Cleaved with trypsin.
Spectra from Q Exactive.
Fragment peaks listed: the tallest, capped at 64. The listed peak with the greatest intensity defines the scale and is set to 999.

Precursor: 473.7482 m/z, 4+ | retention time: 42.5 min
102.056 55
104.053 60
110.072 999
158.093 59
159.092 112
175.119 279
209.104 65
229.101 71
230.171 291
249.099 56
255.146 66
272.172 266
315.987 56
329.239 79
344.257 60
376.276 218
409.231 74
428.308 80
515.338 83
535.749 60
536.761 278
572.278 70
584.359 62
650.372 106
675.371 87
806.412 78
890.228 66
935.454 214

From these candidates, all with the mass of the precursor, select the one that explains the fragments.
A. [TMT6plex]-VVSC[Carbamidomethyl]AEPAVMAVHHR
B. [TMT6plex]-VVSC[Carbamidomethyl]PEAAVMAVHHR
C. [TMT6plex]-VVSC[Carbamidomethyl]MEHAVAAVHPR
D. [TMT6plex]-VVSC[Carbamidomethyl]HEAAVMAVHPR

C, sequence [TMT6plex]-VVSC[Carbamidomethyl]MEHAVAAVHPR.

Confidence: 0.99
Fragment ions: y1 175.119; y2 272.172; y3 409.231; y6 650.372; b1 329.239; b2 428.308; b3 515.338; b4 675.371; b5 806.412; b6 935.454; b7^2 536.761; b8^2 572.278; y1-17 158.093; y2-17 255.146; int HA 209.104; immonium E 102.056; immonium M 104.053; immonium H 110.072; whole tag 230.171